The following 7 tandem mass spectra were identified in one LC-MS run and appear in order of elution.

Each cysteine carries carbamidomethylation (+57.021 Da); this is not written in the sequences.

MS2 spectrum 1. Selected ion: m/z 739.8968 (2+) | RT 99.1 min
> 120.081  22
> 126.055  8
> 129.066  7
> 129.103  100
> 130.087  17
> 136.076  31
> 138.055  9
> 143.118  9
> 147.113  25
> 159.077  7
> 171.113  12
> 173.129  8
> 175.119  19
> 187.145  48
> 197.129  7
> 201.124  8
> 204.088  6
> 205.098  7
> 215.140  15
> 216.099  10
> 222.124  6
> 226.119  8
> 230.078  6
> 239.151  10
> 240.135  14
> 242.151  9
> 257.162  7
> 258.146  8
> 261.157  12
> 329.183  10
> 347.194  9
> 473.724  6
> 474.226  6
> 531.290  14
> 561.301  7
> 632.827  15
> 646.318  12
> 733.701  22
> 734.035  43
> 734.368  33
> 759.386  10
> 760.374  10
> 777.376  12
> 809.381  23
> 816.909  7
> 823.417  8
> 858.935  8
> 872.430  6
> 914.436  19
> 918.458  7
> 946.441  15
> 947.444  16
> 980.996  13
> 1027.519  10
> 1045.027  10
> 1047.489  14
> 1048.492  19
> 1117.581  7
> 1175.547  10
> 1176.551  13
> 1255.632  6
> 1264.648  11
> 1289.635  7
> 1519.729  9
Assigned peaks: y1 (147.113), y3 (347.194), y10 (1117.581), y11 (1264.648), y11++ (632.827), b2 (215.140), y1-H2O (129.103), y1-NH3 (130.087), y2-H2O (258.146), y3-H2O (329.183), b2-H2O (197.129), a2 (187.145), immonium F (120.081)
Peptide: TIFGEKDELVAEK
Conf.: fairly confident, 90%
Other candidates: none
Bond coverage: 4 of 12
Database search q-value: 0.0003
Looks chimeric with: KQSLQLTEIQTHYDEVQR, charge 3, m/z 739.39; its peaks: y1 (175.119), b2 (257.162), y4 (531.290), y5 (646.318), y6 (809.381), y7 (946.441), y8 (1047.489), y9 (1175.547)

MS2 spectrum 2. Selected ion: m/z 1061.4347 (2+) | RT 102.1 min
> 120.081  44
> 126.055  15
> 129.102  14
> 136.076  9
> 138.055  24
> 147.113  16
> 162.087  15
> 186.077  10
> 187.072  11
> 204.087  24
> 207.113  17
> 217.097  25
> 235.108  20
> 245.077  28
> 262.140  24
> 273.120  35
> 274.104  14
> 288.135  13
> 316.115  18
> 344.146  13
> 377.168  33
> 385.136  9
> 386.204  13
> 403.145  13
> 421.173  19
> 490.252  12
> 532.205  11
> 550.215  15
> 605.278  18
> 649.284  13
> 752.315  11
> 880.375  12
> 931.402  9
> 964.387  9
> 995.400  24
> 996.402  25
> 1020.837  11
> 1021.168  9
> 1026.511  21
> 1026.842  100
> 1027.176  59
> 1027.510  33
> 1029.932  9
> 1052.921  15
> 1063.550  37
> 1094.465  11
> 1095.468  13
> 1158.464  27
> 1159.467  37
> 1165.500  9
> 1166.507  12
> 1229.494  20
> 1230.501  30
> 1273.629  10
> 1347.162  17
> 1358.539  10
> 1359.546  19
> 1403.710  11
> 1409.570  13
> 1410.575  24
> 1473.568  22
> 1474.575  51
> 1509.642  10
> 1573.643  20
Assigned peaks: y1 (147.113), y2 (262.140), y3 (377.168), y4 (490.252), y5 (605.278), y6 (752.315), y7 (880.375), y8 (995.400), y9 (1158.464), y10 (1229.494), y11 (1358.539), y12 (1473.568), b2 (235.108), b4 (421.173), b5 (550.215), b6 (649.284), b9 (964.387), y1-H2O (129.102), y8-CH4SO (931.402), y9-CH4SO (1094.465), y10-CH4SO (1165.500), y12-CH4SO (1409.570), b2-H2O (217.097), b3-H2O (288.135), b5-H2O (532.205), a2 (207.113), prec-NH3++ (1052.921), int SAD (274.104), int ADE (316.115), int DEV (344.146), int SADE (403.145), immonium F (120.081), immonium Y (136.076), y8 M+1 (996.402), y9-CH4SO M+1 (1095.468), y9 M+1 (1159.467), y10-CH4SO M+1 (1166.507), y10 M+1 (1230.501)
Peptide: FSADEVDEAYDQM[Oxidation]DIDDK
Conf.: confident, 99%
Other candidates: none
Bond coverage: 15 of 17
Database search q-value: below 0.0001

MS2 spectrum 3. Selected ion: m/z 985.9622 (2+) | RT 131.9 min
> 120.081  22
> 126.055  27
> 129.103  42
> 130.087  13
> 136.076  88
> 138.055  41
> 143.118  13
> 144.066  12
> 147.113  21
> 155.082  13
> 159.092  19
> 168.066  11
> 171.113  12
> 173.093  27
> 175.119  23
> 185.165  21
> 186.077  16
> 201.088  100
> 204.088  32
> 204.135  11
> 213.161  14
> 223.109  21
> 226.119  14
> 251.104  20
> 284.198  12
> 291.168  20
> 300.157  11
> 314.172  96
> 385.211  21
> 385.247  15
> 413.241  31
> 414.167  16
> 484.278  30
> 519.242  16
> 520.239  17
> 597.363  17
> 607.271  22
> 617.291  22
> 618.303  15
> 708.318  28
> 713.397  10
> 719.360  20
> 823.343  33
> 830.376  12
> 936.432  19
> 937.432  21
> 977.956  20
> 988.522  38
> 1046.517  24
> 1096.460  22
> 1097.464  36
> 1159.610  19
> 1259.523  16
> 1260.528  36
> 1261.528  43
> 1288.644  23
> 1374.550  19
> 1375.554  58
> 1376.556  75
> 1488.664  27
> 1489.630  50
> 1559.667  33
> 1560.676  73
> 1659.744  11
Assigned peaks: y1 (147.113), y3 (291.168), y5 (520.239), y6 (607.271), y7 (708.318), y8 (823.343), y9 (936.432), y10 (1096.460), y11 (1259.523), y12 (1374.550), b2 (201.088), b3 (314.172), b4 (413.241), b5 (484.278), b6 (597.363), y1-H2O (129.103), y1-NH3 (130.087), a2 (173.093), a4 (385.247), int LVA (284.198), int ALD (300.157), immonium Y (136.076), y9 M+1 (937.432)
Peptide: AELVALDYCIDTSNDGSK
Conf.: confident, 99%
Other candidates: none
Bond coverage: 14 of 17
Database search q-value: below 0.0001

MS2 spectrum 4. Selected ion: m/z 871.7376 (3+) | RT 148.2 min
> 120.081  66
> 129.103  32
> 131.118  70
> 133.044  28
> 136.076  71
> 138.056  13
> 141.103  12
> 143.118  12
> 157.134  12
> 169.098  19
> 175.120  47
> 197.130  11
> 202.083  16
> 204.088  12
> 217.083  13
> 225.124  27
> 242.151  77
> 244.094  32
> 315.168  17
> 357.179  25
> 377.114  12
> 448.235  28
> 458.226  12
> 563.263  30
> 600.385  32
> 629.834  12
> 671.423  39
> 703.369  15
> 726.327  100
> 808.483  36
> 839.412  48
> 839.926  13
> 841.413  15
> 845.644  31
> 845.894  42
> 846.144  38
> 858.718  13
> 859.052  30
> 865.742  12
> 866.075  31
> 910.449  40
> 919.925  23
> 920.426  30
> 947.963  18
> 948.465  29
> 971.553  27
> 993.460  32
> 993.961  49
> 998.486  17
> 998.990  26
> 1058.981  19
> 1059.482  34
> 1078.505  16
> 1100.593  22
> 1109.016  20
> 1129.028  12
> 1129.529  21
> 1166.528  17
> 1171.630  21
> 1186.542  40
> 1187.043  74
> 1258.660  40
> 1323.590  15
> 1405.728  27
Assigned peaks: y1 (175.120), y6 (600.385), y7 (671.423), y8 (808.483), y9 (971.553), y10 (1100.593), y11 (1171.630), y12 (1258.660), y12++ (629.834), y13 (1405.728), y13++ (703.369), y15++ (839.926), y17++ (947.963), y18++ (998.486), y19++ (1078.505), y20++ (1129.028), y21++ (1186.542), b2 (242.151), b3 (357.179), b4 (458.226), b2-NH3 (225.124), prec-H2O+++ (865.742), prec-NH3+++ (866.075), int DT (217.083), int QD (244.094), int DTC (377.114), immonium F (120.081), immonium C(cam) (133.044), immonium Y (136.076), y17++ M+1 (948.465), y18++ M+1 (998.990), y20++ M+1 (1129.529), y21++ M+1 (1187.043)
Peptide: LQDTCTSECLFSAEYHAGALALR
Conf.: confident, 99%
Other candidates: none
Bond coverage: 15 of 22
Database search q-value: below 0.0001

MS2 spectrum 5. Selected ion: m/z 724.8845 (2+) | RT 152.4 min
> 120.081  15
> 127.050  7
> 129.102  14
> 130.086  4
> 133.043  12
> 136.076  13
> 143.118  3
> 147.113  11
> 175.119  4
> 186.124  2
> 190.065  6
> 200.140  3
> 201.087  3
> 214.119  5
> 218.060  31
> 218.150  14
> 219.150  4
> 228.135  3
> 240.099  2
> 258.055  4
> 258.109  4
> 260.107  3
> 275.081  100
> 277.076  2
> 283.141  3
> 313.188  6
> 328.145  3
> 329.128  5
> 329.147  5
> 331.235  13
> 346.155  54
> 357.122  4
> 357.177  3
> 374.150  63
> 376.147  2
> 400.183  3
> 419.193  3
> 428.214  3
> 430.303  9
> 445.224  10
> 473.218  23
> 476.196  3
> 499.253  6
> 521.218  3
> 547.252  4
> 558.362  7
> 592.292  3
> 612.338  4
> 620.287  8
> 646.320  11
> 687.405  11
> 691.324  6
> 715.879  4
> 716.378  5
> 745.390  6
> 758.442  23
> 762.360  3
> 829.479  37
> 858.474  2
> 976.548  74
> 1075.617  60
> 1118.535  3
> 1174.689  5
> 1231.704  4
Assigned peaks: y1 (147.113), y2 (218.150), y3 (331.235), y4 (430.303), y5 (558.362), y6 (687.405), y7 (758.442), y8 (829.479), y9 (976.548), y10 (1075.617), y11 (1174.689), y12 (1231.704), b2 (218.060), b3 (275.081), b4 (374.150), b5 (473.218), b6 (620.287), b7 (691.324), b8 (762.360), b11 (1118.535), y1-H2O (129.102), y1-NH3 (130.086), y2-H2O (200.140), a1 (133.043), a2 (190.065), a4 (346.155), a5 (445.224), a6 (592.292), prec-H2O++ (715.879), int AE (201.087), int GGV (214.119), int QV (228.135), int EQ-H2O (240.099), int EQ (258.109), int GGVV (313.188), int AEQ (329.147), int EQV (357.177), int AAEQ (400.183), int FAAE (419.193), int AEQV (428.214), immonium F (120.081), prec-H2O++ M+1 (716.378)
Peptide: CGGVVFAAEQVLAK
Conf.: confident, 99%
Other candidates: none
Bond coverage: 12 of 13
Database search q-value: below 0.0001

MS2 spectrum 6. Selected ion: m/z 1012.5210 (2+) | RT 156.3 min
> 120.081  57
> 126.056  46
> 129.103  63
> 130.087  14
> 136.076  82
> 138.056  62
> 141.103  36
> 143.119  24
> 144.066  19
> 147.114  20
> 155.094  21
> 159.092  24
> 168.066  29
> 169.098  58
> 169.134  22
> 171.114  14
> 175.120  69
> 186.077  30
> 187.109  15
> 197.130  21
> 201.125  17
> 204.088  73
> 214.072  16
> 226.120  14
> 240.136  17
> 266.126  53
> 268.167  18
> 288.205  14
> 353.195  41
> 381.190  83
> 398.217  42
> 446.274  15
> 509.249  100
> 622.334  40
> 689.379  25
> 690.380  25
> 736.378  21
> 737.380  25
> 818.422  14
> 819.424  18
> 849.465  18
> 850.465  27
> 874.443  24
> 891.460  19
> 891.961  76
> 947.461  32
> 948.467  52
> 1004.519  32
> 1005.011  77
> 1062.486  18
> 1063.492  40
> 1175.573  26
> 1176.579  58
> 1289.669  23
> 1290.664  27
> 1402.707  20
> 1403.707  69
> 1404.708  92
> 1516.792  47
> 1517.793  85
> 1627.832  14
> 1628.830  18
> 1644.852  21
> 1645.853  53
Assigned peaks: y1 (175.120), y2 (288.205), y4 (446.274), y6 (689.379), y7 (818.422), y8 (947.461), y9 (1062.486), y10 (1175.573), y12 (1402.707), b4 (381.190), b5 (509.249), b6 (622.334), b7 (736.378), b8 (849.465), b3-H2O (226.120), a4 (353.195), immonium W (159.092)
Peptide: SGVHQINILDEEGWASLR
Conf.: confident, 99%
Other candidates: none
Bond coverage: 12 of 17
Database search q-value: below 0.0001

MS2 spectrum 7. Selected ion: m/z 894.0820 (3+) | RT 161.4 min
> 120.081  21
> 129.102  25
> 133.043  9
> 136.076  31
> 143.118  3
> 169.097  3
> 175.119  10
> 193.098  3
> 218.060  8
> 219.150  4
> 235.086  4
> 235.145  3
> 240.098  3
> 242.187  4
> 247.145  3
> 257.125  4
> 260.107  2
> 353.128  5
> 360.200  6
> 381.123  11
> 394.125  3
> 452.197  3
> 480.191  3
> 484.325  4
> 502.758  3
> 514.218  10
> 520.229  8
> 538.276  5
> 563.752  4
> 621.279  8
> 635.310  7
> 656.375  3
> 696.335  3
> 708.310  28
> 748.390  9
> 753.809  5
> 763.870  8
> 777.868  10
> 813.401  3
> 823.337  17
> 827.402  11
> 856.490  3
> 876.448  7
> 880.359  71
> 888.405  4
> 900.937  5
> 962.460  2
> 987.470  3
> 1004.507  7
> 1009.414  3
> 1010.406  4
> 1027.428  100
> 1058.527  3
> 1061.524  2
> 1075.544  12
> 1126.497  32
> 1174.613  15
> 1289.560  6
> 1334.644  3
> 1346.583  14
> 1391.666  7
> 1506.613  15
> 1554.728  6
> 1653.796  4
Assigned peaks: y1 (175.119), y3 (360.200), y4 (520.229), y5 (621.279), y6 (708.310), y7 (823.337), y8 (880.359), y9 (1027.428), y9++ (514.218), y10 (1126.497), y10++ (563.752), y11 (1289.560), y12 (1346.583), y13 (1506.613), y13++ (753.809), b2 (242.187), b5 (635.310), b6 (748.390), b7 (876.448), b8 (1004.507), b8++ (502.758), b9 (1075.544), b9++ (538.276), b10 (1174.613), b11 (1334.644), b12 (1391.666), b12++ (696.335), b13 (1554.728), b13++ (777.868), b14 (1653.796), b14++ (827.402), b15++ (900.937), y9-H2O (1009.414), y9-NH3 (1010.406), b9-NH3 (1058.527), prec-NH3+++ (888.405), int CG (218.060), int VF-CO (219.150), int VF (247.145), int QQ (257.125), int VC (260.107), int CGY (381.123), int YDD (394.125), int VCGY (480.191), immonium F (120.081), immonium C(cam) (133.043), immonium Y (136.076)
Peptide: IKYDDIQQAVCGYVFGDSTCGQR
Conf.: confident, 98%
Other candidates: none
Bond coverage: 18 of 22
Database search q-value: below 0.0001

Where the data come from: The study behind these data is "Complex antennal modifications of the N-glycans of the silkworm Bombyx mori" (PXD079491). The specimen is from Bombyx mori. Experimental condition: extract: HILIC glycopeptide enrichment, trypsin in-solution digest. The protease used was trypsin. The spectra come from Q Exactive HF, and fragmentation was by HCD.